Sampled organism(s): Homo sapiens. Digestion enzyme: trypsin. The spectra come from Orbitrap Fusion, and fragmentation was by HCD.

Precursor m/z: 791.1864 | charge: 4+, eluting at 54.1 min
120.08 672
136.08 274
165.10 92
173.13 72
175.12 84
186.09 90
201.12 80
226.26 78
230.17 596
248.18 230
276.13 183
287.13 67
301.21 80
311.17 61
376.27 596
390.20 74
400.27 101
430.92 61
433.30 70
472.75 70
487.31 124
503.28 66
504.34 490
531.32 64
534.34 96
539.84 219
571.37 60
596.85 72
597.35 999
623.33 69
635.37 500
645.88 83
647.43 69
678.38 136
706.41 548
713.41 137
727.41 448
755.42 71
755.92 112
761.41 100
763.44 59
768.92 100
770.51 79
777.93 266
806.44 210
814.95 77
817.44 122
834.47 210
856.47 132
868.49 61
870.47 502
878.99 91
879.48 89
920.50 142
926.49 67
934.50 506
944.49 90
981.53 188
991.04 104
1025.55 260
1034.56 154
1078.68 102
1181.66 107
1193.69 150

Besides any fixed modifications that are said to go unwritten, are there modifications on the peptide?
Yes. Mods: a TMT 6/10/11-plex tag on the N-terminus, a TMT 6/10/11-plex tag on K6 and a TMT 6/10/11-plex tag on K22.

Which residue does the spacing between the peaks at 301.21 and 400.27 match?
The residue mass of valine (V) is 99.07, which matches the gap of 99.06.

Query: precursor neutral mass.
3160.716 Da, i.e. (m/z − 1.00728) × 4.

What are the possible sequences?
  [TMT6plex]-AVTGYK[TMT6plex]DPYTGQQISLFQAMQK[TMT6plex], firm, 99%

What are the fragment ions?
597.35: b7 2+
120.08: imm F
230.17: intact tag
376.27: y1
706.41: y4
934.50: b13 2+
870.47: b12 2+
635.37: y3
504.34: y2
727.41: b9 2+
136.08: imm Y
777.93: b10 2+
1025.55: b15-H2O 2+
539.84: b6 2+
806.44: b11 2+
834.47: y5
981.53: y6
276.13: int(FQ)
1034.56: b15 2+
1193.69: b7
487.31: y2-NH3
817.44: y5-NH3
1181.66: y8
991.04: b14 2+
400.27: b2
768.92: b10-H2O 2+
186.09: int(GQ)
645.88: b8 2+
201.12: int(VT)
301.21: b1
173.13: int(VT-CO)
287.13: int(TGQ)
531.32: b6-NH3 2+

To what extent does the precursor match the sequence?
Calculated m/z: 791.1873; error: -1.1 ppm.